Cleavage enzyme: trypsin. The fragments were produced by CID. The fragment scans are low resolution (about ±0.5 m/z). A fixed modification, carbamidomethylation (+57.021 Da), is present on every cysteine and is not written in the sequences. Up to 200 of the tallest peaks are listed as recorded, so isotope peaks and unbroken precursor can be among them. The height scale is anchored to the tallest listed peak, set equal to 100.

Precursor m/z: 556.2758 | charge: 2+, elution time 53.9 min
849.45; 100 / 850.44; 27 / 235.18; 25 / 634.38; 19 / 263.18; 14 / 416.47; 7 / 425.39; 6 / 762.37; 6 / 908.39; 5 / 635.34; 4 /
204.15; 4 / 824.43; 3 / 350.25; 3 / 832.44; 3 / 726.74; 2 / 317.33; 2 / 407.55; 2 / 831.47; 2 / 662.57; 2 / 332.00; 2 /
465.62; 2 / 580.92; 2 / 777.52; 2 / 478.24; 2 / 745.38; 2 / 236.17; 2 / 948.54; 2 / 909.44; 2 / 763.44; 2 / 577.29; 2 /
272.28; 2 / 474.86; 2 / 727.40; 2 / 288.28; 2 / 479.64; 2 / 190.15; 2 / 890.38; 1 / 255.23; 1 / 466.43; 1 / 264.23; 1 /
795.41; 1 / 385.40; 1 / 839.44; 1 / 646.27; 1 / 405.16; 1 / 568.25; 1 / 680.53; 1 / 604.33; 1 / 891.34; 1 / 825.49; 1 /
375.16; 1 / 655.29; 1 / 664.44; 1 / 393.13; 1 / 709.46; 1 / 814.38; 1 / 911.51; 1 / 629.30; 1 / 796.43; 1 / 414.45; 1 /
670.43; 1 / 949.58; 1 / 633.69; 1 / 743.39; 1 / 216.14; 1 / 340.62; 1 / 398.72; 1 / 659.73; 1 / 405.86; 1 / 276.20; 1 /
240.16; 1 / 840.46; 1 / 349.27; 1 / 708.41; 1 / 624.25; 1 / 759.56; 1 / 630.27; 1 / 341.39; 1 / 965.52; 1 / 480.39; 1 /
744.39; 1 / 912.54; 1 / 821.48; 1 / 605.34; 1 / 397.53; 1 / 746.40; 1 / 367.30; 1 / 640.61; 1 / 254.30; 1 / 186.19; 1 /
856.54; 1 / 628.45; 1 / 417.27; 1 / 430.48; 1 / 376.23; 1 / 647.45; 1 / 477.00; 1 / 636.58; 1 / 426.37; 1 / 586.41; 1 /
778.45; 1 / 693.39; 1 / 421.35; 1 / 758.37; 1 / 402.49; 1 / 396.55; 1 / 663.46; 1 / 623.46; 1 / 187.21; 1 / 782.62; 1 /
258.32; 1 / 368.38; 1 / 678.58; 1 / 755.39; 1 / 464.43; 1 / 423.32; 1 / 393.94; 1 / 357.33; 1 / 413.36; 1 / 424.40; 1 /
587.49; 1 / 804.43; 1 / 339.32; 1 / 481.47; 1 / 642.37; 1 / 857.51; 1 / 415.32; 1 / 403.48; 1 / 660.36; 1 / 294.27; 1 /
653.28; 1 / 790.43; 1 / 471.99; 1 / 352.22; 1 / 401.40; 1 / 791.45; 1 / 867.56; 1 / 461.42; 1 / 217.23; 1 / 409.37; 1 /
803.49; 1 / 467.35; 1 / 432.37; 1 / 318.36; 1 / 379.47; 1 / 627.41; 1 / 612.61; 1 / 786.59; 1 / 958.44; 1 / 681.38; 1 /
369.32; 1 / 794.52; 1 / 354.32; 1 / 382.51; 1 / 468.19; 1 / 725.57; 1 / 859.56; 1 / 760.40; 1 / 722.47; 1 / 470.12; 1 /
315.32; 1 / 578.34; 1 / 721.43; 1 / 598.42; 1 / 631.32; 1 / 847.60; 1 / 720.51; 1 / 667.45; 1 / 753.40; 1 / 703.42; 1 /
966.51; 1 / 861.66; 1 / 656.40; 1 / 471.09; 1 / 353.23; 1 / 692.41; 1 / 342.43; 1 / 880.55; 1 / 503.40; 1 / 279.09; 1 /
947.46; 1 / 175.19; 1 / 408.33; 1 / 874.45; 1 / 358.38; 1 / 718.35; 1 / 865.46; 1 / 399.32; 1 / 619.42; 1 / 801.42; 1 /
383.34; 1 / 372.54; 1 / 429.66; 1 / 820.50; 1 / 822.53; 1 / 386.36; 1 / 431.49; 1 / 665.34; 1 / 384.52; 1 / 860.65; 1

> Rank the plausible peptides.
* YVSQGEMIGK (confidence 99%)

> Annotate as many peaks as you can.
204.15 = y(2)+ | 235.18 = a(2)+ | 263.18 = b(2)+ | 317.33 = y(3)+ | 350.25 = b(3)+ | 425.39 = y(8)++ | 634.38 = y(6)+ | 635.34 = y(6)+ M+1 | 762.37 = y(7)+ | 763.44 = y(7)+ M+1 | 831.47 = y(8)-H2O+ | 832.44 = y(8)-NH3+ | 849.45 = y(8)+ | 850.44 = y(8)+ M+1 | 908.39 = b(8)+ | 909.44 = b(8)+ M+1

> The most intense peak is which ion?
m/z 849.45 is y(8)+: the last 8 residues (SQGEMIGK), charge 1+.

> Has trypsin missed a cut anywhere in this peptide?
No missed sites.

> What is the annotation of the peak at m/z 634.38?
mz=634.38; ion=y(6)+; description=the last 6 residues (GEMIGK), charge 1+

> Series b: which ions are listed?
b2, b3 and b8.